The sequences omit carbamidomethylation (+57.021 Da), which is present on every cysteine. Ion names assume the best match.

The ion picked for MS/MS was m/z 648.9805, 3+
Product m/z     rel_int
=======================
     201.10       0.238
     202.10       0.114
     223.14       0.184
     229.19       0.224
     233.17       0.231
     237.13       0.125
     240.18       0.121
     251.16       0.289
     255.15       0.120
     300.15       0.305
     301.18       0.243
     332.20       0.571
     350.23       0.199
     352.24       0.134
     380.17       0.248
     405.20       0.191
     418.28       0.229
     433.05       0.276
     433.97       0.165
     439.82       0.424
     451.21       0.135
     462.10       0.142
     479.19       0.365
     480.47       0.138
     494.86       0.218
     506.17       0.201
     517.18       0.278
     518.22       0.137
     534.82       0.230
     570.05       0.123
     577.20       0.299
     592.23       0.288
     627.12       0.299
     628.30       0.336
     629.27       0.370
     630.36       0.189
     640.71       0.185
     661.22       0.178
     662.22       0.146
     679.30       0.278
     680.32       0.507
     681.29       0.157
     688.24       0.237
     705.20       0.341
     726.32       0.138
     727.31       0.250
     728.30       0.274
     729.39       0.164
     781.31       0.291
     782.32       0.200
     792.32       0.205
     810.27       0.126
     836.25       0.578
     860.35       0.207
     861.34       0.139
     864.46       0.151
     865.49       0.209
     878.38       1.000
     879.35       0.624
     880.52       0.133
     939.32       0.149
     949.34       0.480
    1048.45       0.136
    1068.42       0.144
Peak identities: {"y3": 418.28, "y4": 517.18, "y5": 680.32, "y6": 781.31, "y7": 878.38, "y7^2+": 439.82, "b4": 380.17, "b5": 479.19, "b5^2+": 240.18, "b6": 592.23, "b7": 679.30, "b8": 810.27, "b9": 939.32, "y7-H2O": 860.35, "b8-H2O": 792.32, "a5": 451.21, "y5 M+1": 681.29, "y7 M+1": 879.35}
Sequence: NAGHVLSMEQPTYVNER
Confidence: confident
Mods: none; Error: +1.9 ppm; Source protein: Uncharacterized carboxylesterase nap (nap, P96688); Organism: Bacillus subtilis; Measured neutral mass: 1943.920 Da; Order taken from the database: N1-H4, N15-R17

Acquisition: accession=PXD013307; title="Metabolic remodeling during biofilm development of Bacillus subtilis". In terms of species, the sample is from Bacillus subtilis subsp. subtilis NCIB 3610 = ATCC 6051 = DSM 10. The sample: strain: NCIB 3610; material: pellicle biofilm cells; time: 28 h. Protease used: trypsin. Which fragmentation method? HCD. Fragment tolerance: 0.5 m/z.